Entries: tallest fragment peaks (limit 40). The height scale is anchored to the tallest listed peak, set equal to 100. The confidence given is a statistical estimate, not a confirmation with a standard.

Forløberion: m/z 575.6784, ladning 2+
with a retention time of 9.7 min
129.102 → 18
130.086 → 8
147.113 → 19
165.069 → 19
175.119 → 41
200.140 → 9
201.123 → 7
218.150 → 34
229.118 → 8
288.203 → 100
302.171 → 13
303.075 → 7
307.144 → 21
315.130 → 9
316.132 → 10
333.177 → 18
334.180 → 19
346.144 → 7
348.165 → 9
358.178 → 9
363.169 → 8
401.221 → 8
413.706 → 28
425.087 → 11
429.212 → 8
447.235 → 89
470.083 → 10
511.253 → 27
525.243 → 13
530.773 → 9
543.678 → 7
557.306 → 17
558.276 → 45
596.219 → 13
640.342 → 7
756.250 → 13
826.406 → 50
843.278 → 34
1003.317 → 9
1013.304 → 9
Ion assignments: 147.113 -> y1, 307.144 -> y2, 596.219 -> y4, 756.250 -> y5, 843.278 -> y6, 1003.317 -> y7, 129.102 -> y1-18, 130.086 -> y1-17, 543.678 -> prec-64^2
Suggested sequence: M(ox)C(cam)SC(cam)C(cam)EC(cam)K (very likely, 90%)
Formula: C39H67N13O17S5
Theoretical neutral mass: 1149.3381 Da
Explained intensity: 18%
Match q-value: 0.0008
Protein match: Collagen alpha-1(VI) chain (COL6A1, P12109)
Position in protein: 603-610
Species: Homo sapiens
Neutral mass: 1149.342 Da

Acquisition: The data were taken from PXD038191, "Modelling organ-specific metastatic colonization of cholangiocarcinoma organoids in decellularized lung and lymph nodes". Origin (species): Homo sapiens. Decellularized human lung and lymph node extracellular matrix scaffolds were profiled by proteomics to define tissue-specific ECM composition. The scaffolds serve as a model of metastatic colonization by cholangiocarcinoma organoids. This deposit covers the decellularized tissue samples, label-free. Conditions of this sample: material: decellularized lung tissue. The proteins had been digested by trypsin. Instrument: Orbitrap Fusion Lumos; fragmentation: HCD.